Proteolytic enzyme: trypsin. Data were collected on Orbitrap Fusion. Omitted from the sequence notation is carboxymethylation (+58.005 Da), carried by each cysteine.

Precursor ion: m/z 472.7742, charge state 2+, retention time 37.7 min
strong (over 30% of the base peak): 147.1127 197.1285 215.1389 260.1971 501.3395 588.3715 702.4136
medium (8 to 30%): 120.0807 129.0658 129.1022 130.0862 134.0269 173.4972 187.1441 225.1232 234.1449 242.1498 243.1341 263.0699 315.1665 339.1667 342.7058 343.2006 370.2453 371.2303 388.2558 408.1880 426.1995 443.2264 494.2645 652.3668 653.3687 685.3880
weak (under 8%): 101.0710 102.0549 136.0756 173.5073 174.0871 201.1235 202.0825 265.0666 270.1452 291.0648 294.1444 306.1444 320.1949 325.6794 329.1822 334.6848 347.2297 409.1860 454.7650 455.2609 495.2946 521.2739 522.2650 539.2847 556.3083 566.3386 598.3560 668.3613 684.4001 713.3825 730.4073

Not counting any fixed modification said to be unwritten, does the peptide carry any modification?
No, there is none to report.

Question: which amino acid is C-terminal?
Residue: lysine (K).

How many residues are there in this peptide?
A total of 8 residues.

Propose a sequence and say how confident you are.
EINSLQLK - confident, 99%

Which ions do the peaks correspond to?
147.1127 y1+ | 260.1971 y2+ | 388.2558 y3+ | 501.3395 y4+ | 588.3715 y5+ | 702.4136 y6+ | 243.1341 b2+ | 129.1022 y1-H2O+ | 130.0862 y1-NH3+ | 370.2453 y3-H2O+ | 371.2303 y3-NH3+ | 684.4001 y6-H2O+ | 685.3880 y6-NH3+ | 342.7058 y6-H2O++ | 343.2006 y6-NH3++ | 225.1232 b2-H2O+ | 339.1667 b3-H2O+ | 426.1995 b4-H2O+ | 539.2847 b5-H2O+ | 102.0549 a1+ | 215.1389 a2+ | 329.1822 a3+ | 174.0871 int. NS-CO | 201.1235 int. SL | 202.0825 int. NS | 242.1498 int. LQ | 315.1665 int. INS | 443.2264 int. NSLQ | 101.0710 imm(Q)

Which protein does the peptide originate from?
Integrin alpha-6 (A0A8D0U0F9), residues 925 to 932 (shared; other genes: 34).

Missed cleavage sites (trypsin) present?
It has none.